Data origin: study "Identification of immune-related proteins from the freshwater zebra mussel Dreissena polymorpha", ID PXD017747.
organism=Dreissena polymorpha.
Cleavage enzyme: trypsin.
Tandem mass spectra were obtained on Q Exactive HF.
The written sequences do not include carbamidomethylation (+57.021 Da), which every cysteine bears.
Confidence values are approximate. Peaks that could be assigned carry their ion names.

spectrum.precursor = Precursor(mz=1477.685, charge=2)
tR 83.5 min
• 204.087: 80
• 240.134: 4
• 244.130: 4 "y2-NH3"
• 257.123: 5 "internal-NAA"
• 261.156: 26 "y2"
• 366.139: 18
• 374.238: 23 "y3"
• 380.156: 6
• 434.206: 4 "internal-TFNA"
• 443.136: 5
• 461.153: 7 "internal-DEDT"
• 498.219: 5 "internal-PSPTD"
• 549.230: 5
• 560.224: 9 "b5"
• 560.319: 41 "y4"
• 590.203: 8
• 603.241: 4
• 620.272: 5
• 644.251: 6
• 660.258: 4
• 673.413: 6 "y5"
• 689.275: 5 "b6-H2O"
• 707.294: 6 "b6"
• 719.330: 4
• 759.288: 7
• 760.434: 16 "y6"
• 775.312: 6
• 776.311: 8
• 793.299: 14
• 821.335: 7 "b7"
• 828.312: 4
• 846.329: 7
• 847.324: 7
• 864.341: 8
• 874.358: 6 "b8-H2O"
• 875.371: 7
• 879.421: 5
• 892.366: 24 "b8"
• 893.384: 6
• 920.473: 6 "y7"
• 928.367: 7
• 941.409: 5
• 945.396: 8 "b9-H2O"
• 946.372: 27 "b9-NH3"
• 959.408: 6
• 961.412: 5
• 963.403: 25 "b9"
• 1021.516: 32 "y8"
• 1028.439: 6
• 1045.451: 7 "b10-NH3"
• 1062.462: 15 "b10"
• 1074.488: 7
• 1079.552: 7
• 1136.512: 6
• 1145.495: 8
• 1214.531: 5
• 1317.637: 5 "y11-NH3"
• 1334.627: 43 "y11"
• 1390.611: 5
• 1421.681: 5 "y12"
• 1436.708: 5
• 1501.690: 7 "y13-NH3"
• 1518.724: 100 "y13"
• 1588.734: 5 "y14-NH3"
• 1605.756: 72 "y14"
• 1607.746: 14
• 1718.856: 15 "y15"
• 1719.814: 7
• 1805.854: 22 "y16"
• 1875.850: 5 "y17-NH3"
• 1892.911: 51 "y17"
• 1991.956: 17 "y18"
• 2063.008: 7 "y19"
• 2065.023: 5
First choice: VDEDTFNAAVSSLSPSPTDTCSLWLNK
Probability: 99%
Lower-ranked matches: -
Mods: only the fixed ones
Calculated monoisotopic mass: 2953.3651 Da
Share of listed intensity explained: 67%
Backbone bonds with an ion: 19 of 26
Precursor neutral mass: 2953.355 Da
Stretches of unproven order: V1-T5, P17-D19, N26-K27